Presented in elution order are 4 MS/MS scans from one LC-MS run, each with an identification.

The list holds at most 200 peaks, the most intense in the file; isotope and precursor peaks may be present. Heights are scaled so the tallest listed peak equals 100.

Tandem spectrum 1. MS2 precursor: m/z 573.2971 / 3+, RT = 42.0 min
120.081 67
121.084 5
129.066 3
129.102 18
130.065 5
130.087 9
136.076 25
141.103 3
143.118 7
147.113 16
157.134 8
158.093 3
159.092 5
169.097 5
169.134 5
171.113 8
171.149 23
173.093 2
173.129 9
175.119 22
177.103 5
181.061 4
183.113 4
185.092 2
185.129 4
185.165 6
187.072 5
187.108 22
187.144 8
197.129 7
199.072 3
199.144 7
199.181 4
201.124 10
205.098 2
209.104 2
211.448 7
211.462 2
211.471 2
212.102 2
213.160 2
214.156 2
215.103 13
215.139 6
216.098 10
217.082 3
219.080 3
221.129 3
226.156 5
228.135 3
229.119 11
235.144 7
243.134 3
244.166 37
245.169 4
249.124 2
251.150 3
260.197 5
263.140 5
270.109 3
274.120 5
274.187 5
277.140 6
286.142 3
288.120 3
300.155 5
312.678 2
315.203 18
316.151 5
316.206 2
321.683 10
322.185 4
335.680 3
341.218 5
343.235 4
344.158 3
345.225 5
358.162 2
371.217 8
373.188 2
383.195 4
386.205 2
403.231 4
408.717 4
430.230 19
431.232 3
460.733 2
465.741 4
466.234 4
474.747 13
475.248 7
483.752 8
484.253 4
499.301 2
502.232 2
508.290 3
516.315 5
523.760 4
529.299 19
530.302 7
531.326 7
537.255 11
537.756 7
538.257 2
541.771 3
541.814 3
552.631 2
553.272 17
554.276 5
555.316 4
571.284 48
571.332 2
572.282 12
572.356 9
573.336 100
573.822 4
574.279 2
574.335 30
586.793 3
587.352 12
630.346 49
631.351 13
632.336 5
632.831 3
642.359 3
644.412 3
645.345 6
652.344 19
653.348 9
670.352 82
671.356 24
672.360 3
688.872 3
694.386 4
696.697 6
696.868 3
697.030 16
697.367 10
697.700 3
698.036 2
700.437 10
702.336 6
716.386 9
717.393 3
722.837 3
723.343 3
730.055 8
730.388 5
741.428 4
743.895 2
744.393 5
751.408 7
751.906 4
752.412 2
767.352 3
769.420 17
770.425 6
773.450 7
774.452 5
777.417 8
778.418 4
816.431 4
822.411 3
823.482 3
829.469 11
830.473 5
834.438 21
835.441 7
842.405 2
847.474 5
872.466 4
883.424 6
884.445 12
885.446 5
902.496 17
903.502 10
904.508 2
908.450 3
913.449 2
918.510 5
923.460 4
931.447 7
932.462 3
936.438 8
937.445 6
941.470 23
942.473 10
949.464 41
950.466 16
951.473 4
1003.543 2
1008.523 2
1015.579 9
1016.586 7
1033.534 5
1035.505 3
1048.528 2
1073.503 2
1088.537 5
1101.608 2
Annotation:
120.081: imm. F
121.084: imm. F iso1
129.102: y1-H2O
130.087: y1-NH3
141.103: int(AP-CO)
147.113: y1
169.097: int(AP)
171.149: int(VV-CO)
173.129: int(TV-CO)
177.103: int(GF-CO)
183.113: int(TV-H2O)
187.072: b2
187.108: int(N(+0.98)V-CO)
199.144: int(VV)
201.124: int(TV)
205.098: int(GF)
215.103: int(N(+0.98)V)
221.129: int(FT-CO)
226.156: y2-H2O
229.119: int(IN(+0.98))
244.166: y2
245.169: y2 iso1
249.124: int(FT)
277.140: b5-H2O++
286.142: b5++
315.203: y3
316.151: int(TVD)
316.206: y3 iso1
335.680: b6++
383.195: int(VDAP)
408.717: y8-H2O++
430.230: y4
431.232: y4 iso1
466.234: y9-H2O++
529.299: y5
530.302: y5 iso1
553.272: b5-H2O
554.276: b5-H2O iso1
571.284: b5
630.346: y6
631.351: y6 iso1
642.359: a6
652.344: b6-H2O
653.348: b6-H2O iso1
670.352: b6
671.356: b6 iso1
672.360: b6 iso2
741.428: a7
751.408: b7-H2O
752.412: b7-H2O iso1
769.420: b7
770.425: b7 iso1
777.417: y7
778.418: y7 iso1
816.431: y8-H2O
834.438: y8
835.441: y8 iso1
884.445: b8
885.446: b8 iso1
923.460: b9-H2O
931.447: y9-H2O
941.470: b9
942.473: b9 iso1
949.464: y9
950.466: y9 iso1
951.473: y9 iso2
1048.528: y10
1088.537: b10
Candidate: EGRIN(+0.98)VVDGFTVDAPK
Estimated confidence: 90%
Order not fixed by the main ion series: E1-G2, R3-N5

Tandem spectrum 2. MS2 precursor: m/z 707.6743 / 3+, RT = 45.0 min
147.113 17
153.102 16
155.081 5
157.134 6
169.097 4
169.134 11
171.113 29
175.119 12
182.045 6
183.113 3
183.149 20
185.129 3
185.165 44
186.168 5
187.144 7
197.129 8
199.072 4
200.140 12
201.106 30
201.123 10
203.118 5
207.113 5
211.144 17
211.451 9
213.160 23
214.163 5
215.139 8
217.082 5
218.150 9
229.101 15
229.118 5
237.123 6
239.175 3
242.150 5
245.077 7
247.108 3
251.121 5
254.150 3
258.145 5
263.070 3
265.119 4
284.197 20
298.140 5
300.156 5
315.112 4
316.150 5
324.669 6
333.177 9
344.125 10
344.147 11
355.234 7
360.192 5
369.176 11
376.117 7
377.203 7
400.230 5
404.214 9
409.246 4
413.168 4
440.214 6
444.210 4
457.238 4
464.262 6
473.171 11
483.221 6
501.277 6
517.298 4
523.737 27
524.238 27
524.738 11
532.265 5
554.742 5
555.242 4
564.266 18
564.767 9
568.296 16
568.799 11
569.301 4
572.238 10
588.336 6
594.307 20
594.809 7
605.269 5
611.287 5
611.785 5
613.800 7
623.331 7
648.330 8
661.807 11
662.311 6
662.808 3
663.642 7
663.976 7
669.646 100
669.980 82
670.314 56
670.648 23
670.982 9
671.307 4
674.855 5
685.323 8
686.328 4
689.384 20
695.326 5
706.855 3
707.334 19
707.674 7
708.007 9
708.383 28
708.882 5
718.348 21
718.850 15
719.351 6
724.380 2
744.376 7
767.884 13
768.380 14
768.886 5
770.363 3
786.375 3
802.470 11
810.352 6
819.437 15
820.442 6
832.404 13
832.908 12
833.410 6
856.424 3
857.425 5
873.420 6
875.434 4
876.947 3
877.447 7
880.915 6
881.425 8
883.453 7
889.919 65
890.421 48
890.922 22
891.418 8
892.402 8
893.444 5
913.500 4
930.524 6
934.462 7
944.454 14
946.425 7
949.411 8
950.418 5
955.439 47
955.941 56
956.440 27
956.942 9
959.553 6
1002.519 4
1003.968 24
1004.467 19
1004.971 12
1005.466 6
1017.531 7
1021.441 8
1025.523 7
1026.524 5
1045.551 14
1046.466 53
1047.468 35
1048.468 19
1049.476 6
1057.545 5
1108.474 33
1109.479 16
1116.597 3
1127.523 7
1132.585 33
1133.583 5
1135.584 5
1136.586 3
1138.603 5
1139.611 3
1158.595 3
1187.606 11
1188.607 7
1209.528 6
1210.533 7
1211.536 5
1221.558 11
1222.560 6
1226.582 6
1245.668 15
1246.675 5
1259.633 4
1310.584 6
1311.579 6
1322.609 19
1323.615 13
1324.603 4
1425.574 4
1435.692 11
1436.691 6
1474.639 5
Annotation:
147.113: y1
183.149: a2
211.144: b2
258.145: y2-H2O
324.669: y5++
344.125: int(PMD)
344.147: int(DEV)
376.117: int(MDE)
377.203: y3
473.171: int(PMDE)
554.742: y9++
555.242: y9++ iso1
572.238: int(PMDEV)
611.287: y10++
611.785: y10++ iso1
648.330: y5
661.807: y11++
662.311: y11++ iso1
662.808: y11++ iso2
669.646: y17+++
669.980: y17+++ iso1
670.314: y17+++ iso2
670.648: y17+++ iso3
685.323: b6
686.328: b6 iso1
718.348: y12++
718.850: y12++ iso1
719.351: y12++ iso2
767.884: y13++
768.380: y13++ iso1
768.886: y13++ iso2
832.404: y14++
832.908: y14++ iso1
833.410: y14++ iso2
880.915: y15-H2O++
889.919: y15++
890.421: y15++ iso1
890.922: y15++ iso2
891.418: y15++ iso3
892.402: y7
946.425: y16-H2O++
955.439: y16++
955.941: y16++ iso1
956.440: y16++ iso2
956.942: y16++ iso3
1003.968: y17++
1004.467: y17++ iso1
1004.971: y17++ iso2
1005.466: y17++ iso3
1021.441: y8
1108.474: y9
1109.479: y9 iso1
1221.558: y10
1222.560: y10 iso1
1322.609: y11
1323.615: y11 iso1
1435.692: y12
1436.691: y12 iso1
Candidate: LPMDEVLTISEEDRDTEK via the M+1 peak
Estimated confidence: 99%
Order not fixed by the main ion series: E12-D13, R14-D15, T16-E17

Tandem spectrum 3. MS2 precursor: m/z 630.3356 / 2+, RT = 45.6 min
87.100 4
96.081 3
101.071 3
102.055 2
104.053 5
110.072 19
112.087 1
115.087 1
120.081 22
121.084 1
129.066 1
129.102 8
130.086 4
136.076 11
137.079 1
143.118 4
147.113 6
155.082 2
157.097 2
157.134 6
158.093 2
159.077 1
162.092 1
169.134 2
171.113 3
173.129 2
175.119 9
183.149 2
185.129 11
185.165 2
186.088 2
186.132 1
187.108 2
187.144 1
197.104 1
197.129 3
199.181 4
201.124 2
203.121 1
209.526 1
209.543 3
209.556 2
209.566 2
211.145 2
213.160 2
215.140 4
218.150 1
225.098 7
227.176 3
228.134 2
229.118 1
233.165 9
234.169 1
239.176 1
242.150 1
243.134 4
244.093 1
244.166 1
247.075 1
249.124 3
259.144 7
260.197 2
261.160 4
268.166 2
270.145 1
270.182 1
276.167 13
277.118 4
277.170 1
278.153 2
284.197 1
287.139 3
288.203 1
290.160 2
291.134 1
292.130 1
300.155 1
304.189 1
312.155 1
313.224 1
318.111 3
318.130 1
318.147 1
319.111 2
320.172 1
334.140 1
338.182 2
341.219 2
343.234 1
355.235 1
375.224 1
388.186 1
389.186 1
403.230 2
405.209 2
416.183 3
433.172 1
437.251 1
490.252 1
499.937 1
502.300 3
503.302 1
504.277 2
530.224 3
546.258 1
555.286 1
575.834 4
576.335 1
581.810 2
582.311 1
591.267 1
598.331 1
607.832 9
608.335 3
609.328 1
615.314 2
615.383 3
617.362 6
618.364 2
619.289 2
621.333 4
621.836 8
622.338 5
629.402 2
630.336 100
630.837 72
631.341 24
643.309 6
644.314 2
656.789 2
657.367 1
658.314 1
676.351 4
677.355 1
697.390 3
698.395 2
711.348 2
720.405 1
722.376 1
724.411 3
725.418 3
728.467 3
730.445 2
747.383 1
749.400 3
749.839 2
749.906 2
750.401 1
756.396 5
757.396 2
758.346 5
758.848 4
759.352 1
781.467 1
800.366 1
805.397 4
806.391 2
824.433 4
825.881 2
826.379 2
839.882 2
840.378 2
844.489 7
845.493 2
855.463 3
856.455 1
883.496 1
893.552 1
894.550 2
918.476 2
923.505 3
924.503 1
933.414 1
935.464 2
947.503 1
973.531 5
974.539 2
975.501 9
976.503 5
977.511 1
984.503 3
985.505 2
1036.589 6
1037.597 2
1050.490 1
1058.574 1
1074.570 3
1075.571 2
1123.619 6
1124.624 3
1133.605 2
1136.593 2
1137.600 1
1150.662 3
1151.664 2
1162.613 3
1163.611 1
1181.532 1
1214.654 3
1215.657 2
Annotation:
96.081: a1
102.055: imm. E
112.087: imm. R-NH3
136.076: imm. Y
137.079: imm. Y iso1
158.093: y1-NH3
175.119: y1
259.144: a2
276.167: y2
277.170: y2 iso1
287.139: b2
341.219: int(NIL)
388.186: a3
405.209: y3
416.183: b3
504.277: y4
530.224: b4
615.314: a5
617.362: y5
618.364: y5 iso1
621.333: precursor-H2O++
630.336: precursor++
630.837: precursor++ iso1
631.341: precursor++ iso2
643.309: b5
644.314: b5 iso1
730.445: y6
756.396: b6
757.396: b6 iso1
844.489: y7
845.493: y7 iso1
855.463: b7
973.531: y8
974.539: y8 iso1
984.503: b8
985.505: b8 iso1
1136.593: y9
1137.600: y9 iso1
Candidate: (+26.02)-PYENILVETR
Estimated confidence: 85%
Alternatives: none of these (prob. 15%)
Order not fixed by the main ion series: none

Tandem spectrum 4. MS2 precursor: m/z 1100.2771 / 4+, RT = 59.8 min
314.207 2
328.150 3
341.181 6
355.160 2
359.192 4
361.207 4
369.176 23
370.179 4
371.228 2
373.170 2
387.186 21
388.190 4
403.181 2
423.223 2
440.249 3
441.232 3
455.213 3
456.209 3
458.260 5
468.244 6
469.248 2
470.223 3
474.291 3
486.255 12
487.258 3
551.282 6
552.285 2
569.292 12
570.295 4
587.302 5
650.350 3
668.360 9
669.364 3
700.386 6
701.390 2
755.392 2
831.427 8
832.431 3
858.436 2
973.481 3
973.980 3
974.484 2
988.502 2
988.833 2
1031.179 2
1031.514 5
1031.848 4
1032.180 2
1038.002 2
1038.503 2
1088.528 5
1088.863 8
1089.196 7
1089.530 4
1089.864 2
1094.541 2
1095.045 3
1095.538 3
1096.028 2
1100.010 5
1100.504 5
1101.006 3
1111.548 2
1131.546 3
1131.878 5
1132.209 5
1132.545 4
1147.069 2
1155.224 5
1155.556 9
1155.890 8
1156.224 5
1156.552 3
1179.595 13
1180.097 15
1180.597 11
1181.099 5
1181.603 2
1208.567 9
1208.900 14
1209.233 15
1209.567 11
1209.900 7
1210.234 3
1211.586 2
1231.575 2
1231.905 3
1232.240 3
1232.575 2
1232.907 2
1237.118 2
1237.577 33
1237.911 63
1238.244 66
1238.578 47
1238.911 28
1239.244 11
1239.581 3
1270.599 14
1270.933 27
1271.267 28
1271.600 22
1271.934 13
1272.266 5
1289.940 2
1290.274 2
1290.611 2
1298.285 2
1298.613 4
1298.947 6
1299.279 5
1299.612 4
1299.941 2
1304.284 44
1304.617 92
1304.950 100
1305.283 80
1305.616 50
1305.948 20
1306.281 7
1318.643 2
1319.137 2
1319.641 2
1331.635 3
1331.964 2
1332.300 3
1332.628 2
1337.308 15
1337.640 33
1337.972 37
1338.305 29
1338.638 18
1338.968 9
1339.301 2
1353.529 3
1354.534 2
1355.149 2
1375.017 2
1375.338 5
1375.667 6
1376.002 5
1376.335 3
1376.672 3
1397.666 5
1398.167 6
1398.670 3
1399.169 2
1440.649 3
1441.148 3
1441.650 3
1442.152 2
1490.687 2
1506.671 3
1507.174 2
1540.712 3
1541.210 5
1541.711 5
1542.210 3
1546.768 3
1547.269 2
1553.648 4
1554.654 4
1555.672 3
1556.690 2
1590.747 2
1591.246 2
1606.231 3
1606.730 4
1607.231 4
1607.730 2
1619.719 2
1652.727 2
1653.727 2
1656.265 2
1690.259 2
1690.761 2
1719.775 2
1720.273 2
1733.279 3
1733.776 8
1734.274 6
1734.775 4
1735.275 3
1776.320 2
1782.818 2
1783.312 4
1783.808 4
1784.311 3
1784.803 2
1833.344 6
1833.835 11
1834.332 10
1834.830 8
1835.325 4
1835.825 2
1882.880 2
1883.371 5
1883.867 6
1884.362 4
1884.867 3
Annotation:
314.207: int(TLV)
359.192: a4
361.207: y3
369.176: b4-H2O
370.179: b4-H2O iso1
371.228: int(GTLV)
387.186: b4
388.190: b4 iso1
455.213: int(PEID)
458.260: a5
468.244: b5-H2O
469.248: b5-H2O iso1
474.291: y4
486.255: b5
487.258: b5 iso1
569.292: b6-H2O
570.295: b6-H2O iso1
587.302: b6
668.360: b7-H2O
669.364: b7-H2O iso1
700.386: y6
701.390: y6 iso1
755.392: b8-H2O
831.427: y7
832.431: y7 iso1
858.436: y15++
973.481: y17++
973.980: y17++ iso1
974.484: y17++ iso2
1031.179: y27+++
1031.514: y27+++ iso1
1031.848: y27+++ iso2
1032.180: y27+++ iso3
1038.002: y18++
1038.503: y18++ iso1
1088.528: y29+++
1088.863: y29+++ iso1
1089.196: y29+++ iso2
1089.530: y29+++ iso3
1094.541: y19++
1095.045: y19++ iso1
1095.538: y19++ iso2
1131.546: y30+++
1131.878: y30+++ iso1
1132.209: y30+++ iso2
1132.545: y30+++ iso3
1155.224: y31+++
1155.556: y31+++ iso1
1155.890: y31+++ iso2
1156.224: y31+++ iso3
1179.595: y21++
1180.097: y21++ iso1
1180.597: y21++ iso2
1181.099: y21++ iso3
1208.567: y32+++
1208.900: y32+++ iso1
1209.233: y32+++ iso2
1209.567: y32+++ iso3
1237.118: y22++
1237.577: y33+++
1237.911: y33+++ iso1
1238.244: y33+++ iso2
1238.578: y33+++ iso3
1270.599: y34+++
1270.933: y34+++ iso1
1271.267: y34+++ iso2
1271.600: y34+++ iso3
1304.284: y35+++
1304.617: y35+++ iso1
1304.950: y35+++ iso2
1305.283: y35+++ iso3
1318.643: y23++
1319.137: y23++ iso1
1319.641: y23++ iso2
1337.308: y36+++
1337.640: y36+++ iso1
1337.972: y36+++ iso2
1338.305: y36+++ iso3
Candidate: DGTLVTVSC(+57.02)AEGDEGRIYDGLLETEVTEVQRGDMPEIDVK via the M+2 peak
Estimated confidence: 99%
Order not fixed by the main ion series: D1-L4, G12-D13, E14-I17, G20-L21, T24-E25, V26-D33, P35-E36, D38-K40

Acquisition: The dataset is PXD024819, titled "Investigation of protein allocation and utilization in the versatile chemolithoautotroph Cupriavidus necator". Sampled organism(s): Cupriavidus necator H16. Bead-beating lysis in urea/TEAB, DTT reduction, chloroacetamide alkylation, Lys-C and trypsin digestion, SPE cleanup; nanoLC C18 (50 cm) 90 min gradient on Q Exactive HF, data-dependent top-8 acquisition, label-free. Sample conditions: strain: H16 (DSM 428); genome: GCA_000009285.2; material: whole cells; setting: chemostat steady state; medium: minimal medium, ammonium limitation (fructose carbon source); dilution rate: 0.25 per hour. Digestion of the proteins employed trypsin. Acquired on Q Exactive HF with HCD.